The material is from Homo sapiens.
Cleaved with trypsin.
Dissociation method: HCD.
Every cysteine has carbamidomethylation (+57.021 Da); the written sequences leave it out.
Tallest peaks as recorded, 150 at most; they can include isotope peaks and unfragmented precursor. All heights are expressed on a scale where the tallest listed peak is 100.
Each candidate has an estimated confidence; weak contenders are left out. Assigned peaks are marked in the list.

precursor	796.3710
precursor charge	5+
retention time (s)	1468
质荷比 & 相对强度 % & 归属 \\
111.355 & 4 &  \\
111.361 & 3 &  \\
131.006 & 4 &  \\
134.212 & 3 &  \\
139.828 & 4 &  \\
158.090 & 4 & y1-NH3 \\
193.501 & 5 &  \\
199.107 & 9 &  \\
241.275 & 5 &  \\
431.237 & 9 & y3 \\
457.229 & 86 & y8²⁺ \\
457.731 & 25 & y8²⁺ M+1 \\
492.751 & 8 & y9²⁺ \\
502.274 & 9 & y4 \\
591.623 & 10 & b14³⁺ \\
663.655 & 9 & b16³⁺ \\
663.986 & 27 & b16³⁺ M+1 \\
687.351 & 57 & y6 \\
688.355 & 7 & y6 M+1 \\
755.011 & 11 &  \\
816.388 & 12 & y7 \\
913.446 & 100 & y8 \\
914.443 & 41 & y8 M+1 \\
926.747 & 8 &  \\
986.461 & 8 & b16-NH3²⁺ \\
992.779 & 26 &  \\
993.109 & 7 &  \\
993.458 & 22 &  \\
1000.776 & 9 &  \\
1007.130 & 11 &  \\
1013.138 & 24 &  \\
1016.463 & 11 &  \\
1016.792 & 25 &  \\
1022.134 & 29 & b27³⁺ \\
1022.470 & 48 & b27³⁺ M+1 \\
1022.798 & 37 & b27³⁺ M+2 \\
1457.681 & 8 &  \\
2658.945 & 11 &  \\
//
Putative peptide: RRGPPRNYQQNYQNSESGEKNEGSESAPEGQAQQR via the M+1 peak
Est. probability: 60%
Other possibilities: none found
Measured neutral mass: 3976.819 Da (M+1 peak)